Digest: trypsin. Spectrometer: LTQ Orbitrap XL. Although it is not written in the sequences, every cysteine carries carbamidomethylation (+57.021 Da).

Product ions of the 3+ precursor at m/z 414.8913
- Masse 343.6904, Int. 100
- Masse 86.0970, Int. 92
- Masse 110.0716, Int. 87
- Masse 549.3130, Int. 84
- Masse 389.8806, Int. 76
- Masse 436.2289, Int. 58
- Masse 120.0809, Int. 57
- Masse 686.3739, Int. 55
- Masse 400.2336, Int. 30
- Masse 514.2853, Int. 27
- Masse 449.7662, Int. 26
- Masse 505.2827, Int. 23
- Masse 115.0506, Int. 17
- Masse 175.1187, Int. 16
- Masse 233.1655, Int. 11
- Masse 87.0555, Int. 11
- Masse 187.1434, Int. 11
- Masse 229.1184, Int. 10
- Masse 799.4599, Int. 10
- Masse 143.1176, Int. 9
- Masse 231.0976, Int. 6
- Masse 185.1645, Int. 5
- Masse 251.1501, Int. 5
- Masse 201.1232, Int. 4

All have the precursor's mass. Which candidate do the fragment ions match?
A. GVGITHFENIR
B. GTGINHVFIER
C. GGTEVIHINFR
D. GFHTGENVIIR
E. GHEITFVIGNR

Choice C (GGTEVIHINFR). Count of matched b and y ions: 1 for A, 2 for B, 10 for C, 1 for D and 1 for E.

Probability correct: 99%
Peak assignments: 86.10 = imm(L/I) | 87.06 = a2 | 110.07 = imm(H) | 115.05 = b2 | 120.08 = imm(F) | 175.12 = y1 | 201.12 = int(EV-CO) | 229.12 = int(EV) | 231.10 = int(TE) | 251.15 = int(IH) | 343.69 = y5^2 | 400.23 = y6^2 | 436.23 = y3 | 449.77 = y7^2 | 505.28 = y8-H2O^2 | 514.29 = y8^2 | 549.31 = y4 | 686.37 = y5 | 799.46 = y6